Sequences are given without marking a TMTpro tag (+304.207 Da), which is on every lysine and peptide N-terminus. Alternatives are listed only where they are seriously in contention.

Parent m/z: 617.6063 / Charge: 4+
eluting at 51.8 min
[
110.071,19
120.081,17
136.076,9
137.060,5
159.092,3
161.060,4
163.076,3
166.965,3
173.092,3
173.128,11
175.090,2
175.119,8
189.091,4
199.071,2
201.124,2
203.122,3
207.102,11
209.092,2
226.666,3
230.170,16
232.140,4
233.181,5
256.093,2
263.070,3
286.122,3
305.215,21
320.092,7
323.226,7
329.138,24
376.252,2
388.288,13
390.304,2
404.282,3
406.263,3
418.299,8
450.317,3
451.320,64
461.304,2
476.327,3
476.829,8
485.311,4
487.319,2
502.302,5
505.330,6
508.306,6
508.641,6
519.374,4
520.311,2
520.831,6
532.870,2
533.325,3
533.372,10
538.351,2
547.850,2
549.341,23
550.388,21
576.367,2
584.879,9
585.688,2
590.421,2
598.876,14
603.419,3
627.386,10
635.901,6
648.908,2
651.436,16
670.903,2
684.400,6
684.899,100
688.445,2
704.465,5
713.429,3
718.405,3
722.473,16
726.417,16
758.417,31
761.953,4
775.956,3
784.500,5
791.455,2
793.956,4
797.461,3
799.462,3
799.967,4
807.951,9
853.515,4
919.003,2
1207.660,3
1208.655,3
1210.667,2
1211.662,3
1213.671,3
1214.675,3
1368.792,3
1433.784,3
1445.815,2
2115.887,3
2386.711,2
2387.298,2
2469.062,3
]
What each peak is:
* 451.320 = y1 +K
* 550.388 = y2 +V
* 651.436 = y3 +T
* 722.473 = y4 +A
* 853.515 = y5 +M
* 418.299 = b1 +L
* 688.445 = b3 +NR
* 485.311 = b6^2 +LPA
* 520.831 = b7^2 +A
* 549.341 = b8^2 +G
* 598.876 = b9^2 +V
* 627.386 = b10^2 +G
* 1368.792 = b11 +D
* 684.899 = b11^2
* 758.417 = b12^2 +M(+15.99)
* 807.951 = b13^2 +V
* 704.465 = y4-H2O
* 1207.660 = y9-CH4SO
* 784.500 = b4-NH3
* 390.304 = a1
* 173.092 = int AT
* 173.128 = int TV-CO
* 201.124 = int TV
* 263.070 = int DM(+15.99)
* 320.092 = int GDM(+15.99)
* 305.215 = tag ion
* 1208.655 = y9-CH4SO iso1
First choice: LNRLPAAGVGDM(+15.99)VMATVK
Probability correct: 0.99
Could also be: n/a
Modified residues: oxidation on M12; Theoretical neutral mass: 2466.3948 Da; Protein: Large ribosomal subunit protein uL14 (RPL23, P62829); Residues: 49-66; Protein's organism: Homo sapiens; Order not shown by the fragments: N2-R3, L4-A6

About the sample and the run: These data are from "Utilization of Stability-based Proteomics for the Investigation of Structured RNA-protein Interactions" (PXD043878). Material from Homo sapiens was analysed. Conditions of this sample: strain: LNCaP; material: nuclear lysate. Protease for the digest: trypsin. Spectra were acquired by HCD fragmentation; the instrument was Orbitrap Exploris 480.